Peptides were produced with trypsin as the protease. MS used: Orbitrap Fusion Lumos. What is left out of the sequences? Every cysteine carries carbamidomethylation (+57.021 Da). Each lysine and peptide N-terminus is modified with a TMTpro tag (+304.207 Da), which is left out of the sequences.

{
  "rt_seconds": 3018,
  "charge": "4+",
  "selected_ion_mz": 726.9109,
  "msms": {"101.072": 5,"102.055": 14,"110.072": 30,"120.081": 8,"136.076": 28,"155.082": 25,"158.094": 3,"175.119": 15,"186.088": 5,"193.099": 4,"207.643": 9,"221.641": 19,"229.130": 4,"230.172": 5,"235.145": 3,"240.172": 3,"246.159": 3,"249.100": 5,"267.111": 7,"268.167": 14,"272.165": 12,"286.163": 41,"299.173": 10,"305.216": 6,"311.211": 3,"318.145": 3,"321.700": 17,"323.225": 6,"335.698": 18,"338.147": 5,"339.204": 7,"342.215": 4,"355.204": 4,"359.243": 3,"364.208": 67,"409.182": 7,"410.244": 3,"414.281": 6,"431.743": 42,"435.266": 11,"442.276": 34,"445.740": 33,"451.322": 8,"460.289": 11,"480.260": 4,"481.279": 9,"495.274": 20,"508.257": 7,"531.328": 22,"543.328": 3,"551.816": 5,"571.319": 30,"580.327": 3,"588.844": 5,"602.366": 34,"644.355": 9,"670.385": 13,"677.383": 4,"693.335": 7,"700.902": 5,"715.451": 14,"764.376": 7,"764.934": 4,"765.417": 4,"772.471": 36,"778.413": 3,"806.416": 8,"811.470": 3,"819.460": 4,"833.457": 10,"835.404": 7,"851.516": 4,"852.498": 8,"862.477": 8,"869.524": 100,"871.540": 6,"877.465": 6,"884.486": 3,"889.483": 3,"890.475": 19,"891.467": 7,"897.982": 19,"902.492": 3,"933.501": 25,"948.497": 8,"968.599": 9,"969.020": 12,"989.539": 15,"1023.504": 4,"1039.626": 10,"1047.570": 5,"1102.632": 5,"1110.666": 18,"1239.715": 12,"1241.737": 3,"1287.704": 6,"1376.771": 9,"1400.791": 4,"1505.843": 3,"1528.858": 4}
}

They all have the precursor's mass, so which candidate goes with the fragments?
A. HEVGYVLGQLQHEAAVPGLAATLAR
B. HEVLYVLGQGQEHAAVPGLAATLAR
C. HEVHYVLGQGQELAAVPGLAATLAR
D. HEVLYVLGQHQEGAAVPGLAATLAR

The answer is A.

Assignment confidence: 99%
Identified fragments: y1 = 175.119 | y2 = 246.159 | y3 = 359.243 | y4 = 460.289 | y5 = 531.328 | y6 = 602.366 | y7 = 715.451 | y8 = 772.471 | y9 = 869.524 | y9^2+ = 435.266 | y10 = 968.599 | y11 = 1039.626 | y12 = 1110.666 | y13 = 1239.715 | y14 = 1376.771 | b1 = 442.276 | b1^2+ = 221.641 | b2 = 571.319 | b2^2+ = 286.163 | b3 = 670.385 | b3^2+ = 335.698 | b4^2+ = 364.208 | b5 = 890.475 | b5^2+ = 445.740 | b6 = 989.539 | b6^2+ = 495.274 | b7 = 1102.632 | b7^2+ = 551.816 | b8^2+ = 580.327 | b9 = 1287.704 | b9^2+ = 644.355 | b10 = 1400.791 | b10^2+ = 700.902 | b11 = 1528.858 | b11^2+ = 764.934 | b12^2+ = 833.457 | b13^2+ = 897.982 | b14^2+ = 933.501 | b15^2+ = 969.020 | y1-17 = 158.094 | y2-17 = 229.130 | y3-17 = 342.215 | y9-18 = 851.516 | y9-17 = 852.498 | b4-18^2+ = 355.204 | a1 = 414.281 | a2 = 543.328 | a5 = 862.477 | internal-PG = 155.082 | internal-GQ = 186.088 | internal-HE-18 = 249.100 | internal-HE = 267.111 | internal-AVP = 268.167 | internal-LGQ = 299.173 | internal-HEA = 338.147 | internal-AAVP = 339.204 | internal-HEAA = 409.182 | internal-PGLAA = 410.244 | internal-LQHE = 508.257 | Q immonium = 101.072 | E immonium = 102.055 | H immonium = 110.072 | Y immonium = 136.076 | tag ion = 305.216